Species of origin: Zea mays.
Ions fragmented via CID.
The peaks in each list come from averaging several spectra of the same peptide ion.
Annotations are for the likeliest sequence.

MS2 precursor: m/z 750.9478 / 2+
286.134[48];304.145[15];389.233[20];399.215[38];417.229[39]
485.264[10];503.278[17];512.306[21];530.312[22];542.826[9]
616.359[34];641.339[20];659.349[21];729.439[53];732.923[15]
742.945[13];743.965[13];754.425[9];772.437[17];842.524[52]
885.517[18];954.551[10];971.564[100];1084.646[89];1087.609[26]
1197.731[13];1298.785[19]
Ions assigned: {"503.278": "y(4)", "616.359": "y(5) +L", "729.439": "y(6) +I", "842.524": "y(7) +I", "971.564": "y(8) +E", "1084.646": "y(9) +I", "542.826": "y(9) 2+", "1197.731": "y(10) +I", "1298.785": "y(11) +T", "304.145": "b(3) +TTT", "417.229": "b(4) +I", "530.312": "b(5) +I", "659.349": "b(6) +E", "772.437": "b(7) +I", "885.517": "b(8) +I", "485.264": "y(4)-H2O", "286.134": "b(3)-H2O", "399.215": "b(4)-H2O", "512.306": "b(5)-H2O", "641.339": "b(6)-H2O", "754.425": "b(7)-H2O", "389.233": "a(4)"}
Top hit: TTTIIEIILQEVK [very high, 99%]
PTMs: none | Formula: C68H121N15O22 | Order not fixed by the main ion series: Q10-K13